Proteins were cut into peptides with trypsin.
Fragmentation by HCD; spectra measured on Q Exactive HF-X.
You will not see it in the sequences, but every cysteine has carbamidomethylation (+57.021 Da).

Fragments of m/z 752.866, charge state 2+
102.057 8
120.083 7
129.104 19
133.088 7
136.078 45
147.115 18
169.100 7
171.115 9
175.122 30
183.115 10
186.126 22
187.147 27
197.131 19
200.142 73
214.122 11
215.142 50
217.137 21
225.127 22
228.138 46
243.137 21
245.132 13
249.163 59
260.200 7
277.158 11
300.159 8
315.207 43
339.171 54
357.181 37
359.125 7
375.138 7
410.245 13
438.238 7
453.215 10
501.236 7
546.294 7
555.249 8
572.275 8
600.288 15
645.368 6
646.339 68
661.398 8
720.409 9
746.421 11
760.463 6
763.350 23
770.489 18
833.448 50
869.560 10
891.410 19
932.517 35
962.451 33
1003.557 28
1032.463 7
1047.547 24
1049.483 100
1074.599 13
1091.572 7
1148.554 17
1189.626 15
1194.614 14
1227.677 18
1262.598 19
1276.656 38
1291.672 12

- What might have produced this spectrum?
    ELNVSAQYFYDR [99%]

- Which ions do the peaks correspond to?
  a1 at 102.057 | immonium F at 120.083 | immonium Y at 136.078 | y1 at 175.122 | a2 at 215.142 | b2-H2O at 225.127 | b2 at 243.137 | b3-H2O at 339.171 | b3 at 357.181 | b4-H2O at 438.238 | y3 at 453.215 | y4 at 600.288 | y5 at 763.350 | y6 at 891.410 | y7 at 962.451 | y8-NH3 at 1032.463 | y8 at 1049.483 | y9 at 1148.554 | y10 at 1262.598
Probably co-isolated: NLSDAAVSTVEIER, charge 2, m/z 752.40; its peaks: b2 at 228.138 | b5 at 501.236 | y4 at 546.294 | b6 at 572.275 | y5 at 645.368 | y7 at 833.448 | y8 at 932.517 | y9 at 1003.557 | y10 at 1074.599 | y11 at 1189.626 | y12 at 1276.656